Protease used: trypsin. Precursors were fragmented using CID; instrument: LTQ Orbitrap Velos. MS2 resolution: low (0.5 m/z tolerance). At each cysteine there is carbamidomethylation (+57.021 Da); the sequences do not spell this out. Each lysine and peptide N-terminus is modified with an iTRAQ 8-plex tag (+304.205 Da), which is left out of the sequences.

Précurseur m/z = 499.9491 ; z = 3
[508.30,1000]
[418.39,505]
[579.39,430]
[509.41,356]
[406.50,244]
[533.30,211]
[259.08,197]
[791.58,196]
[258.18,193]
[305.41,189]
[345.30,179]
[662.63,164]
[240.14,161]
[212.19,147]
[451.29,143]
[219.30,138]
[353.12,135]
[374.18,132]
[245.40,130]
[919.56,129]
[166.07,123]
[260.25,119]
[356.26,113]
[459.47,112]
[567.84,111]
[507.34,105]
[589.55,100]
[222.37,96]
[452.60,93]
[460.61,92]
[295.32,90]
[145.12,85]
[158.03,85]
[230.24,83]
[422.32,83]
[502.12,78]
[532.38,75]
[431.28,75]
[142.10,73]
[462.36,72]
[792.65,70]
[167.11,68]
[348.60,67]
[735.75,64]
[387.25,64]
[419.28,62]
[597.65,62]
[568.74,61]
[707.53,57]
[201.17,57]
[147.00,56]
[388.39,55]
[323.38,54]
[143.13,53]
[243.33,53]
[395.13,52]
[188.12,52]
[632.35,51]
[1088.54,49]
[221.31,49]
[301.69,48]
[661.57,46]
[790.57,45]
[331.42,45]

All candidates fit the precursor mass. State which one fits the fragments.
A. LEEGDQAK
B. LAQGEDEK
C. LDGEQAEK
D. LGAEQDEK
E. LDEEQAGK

Best fit: E

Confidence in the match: 99%
Annotated peaks:
  508.30 y2
  418.39 b1
  579.39 y3
  509.41 y2 isotope
  533.30 b2
  791.58 b4
  451.29 y1
  919.56 b5
  792.65 b4 isotope
  387.25 b4-H2O++
  419.28 b1 isotope
  707.53 y4